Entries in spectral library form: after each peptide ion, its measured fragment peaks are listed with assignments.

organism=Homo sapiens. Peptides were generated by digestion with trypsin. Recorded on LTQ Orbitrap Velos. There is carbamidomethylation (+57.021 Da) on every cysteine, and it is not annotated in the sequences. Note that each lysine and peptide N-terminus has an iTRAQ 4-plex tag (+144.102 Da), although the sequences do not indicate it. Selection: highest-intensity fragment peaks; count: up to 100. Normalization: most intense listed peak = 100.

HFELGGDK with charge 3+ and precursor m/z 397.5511
101.087	2	?
102.054	5	imm E
104.110	3	?
110.071	29	imm H
112.086	2	?
112.095	1	?
113.092	1	?
120.080	24	imm F
127.050	3	?
129.054	2	?
136.075	6	?
143.092	2	?
145.061	2	internal GD-CO
145.107	23	cleaved tag
158.092	2	?
163.118	34	?
171.112	2	internal LG
173.055	2	internal GD
175.118	16	?
179.064	6	?
181.068	3	?
184.133	2	?
194.636	2	?
195.158	2	?
197.129	3	?
198.082	5	?
201.124	2	?
203.624	3	y2++
214.639	2	?
215.122	3	b2++
228.182	8	?
230.196	2	?
232.135	3	y3++
235.119	2	?
246.194	4	?
249.121	1	internal FE-CO
254.173	2	a1
258.193	2	?
265.645	18	?
270.638	2	b3-H2O++
274.188	2	y1-NH3
277.117	2	internal FE
279.643	20	b3++
280.179	5	?
282.168	25	b1
282.207	2	?
288.202	2	?
289.211	3	?
291.214	100	y1
301.200	6	?
313.182	11	?
329.229	3	?
331.188	3	?
336.187	3	b4++
338.750	11	?
342.192	1	?
348.235	3	?
359.245	4	?
362.252	10	?
384.233	1	?
388.265	8	?
390.557	2	?
402.245	4	?
404.297	4	?
406.241	15	y2
420.258	2	?
421.578	2	?
421.916	2	?
428.269	2	?
429.086	8	?
429.235	13	b2
438.281	3	?
442.098	3	?
442.266	7	?
444.240	7	?
444.292	10	?
444.500	6	?
444.558	2	?
444.608	4	?
457.766	2	?
458.262	2	?
461.320	9	?
463.263	20	y3
465.260	2	?
474.282	1	?
502.266	1	y4-H2O
513.279	3	?
518.280	3	?
520.283	61	y4
523.313	3	?
530.282	5	a3
540.315	1	?
556.278	2	?
558.277	39	b3
615.303	2	?
633.367	8	y5
647.400	20	?
649.419	1	?
671.359	2	b4
672.380	2	?
Assignment confidence: 99%